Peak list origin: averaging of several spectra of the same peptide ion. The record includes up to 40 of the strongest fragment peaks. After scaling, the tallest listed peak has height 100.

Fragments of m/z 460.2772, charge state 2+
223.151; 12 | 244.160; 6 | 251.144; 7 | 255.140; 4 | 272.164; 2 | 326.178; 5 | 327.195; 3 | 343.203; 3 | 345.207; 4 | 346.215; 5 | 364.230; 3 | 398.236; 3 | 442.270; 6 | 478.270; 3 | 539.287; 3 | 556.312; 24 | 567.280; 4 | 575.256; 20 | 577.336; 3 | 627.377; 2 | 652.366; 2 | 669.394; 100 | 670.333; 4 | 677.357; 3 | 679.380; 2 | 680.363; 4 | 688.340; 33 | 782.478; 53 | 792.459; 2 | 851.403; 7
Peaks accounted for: {"272.16": "y2", "343.20": "y3", "442.27": "y4", "556.31": "y5", "669.39": "y6", "782.48": "y7", "251.14": "b2", "364.23": "b3", "478.27": "b4", "577.34": "b5", "255.14": "y2-NH3", "326.18": "y3-NH3", "539.29": "y5-NH3", "652.37": "y6-NH3", "346.22": "b3-H2O", "223.15": "a2", "327.20": "internal INV", "398.24": "internal INVA"}
Best hit: HIINVAPR, 99%
PTMs: none | Molecular formula: C41H70N14O10 | Explained intensity: 73%

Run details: organism=Zea mays. Fragmentation was done with CID.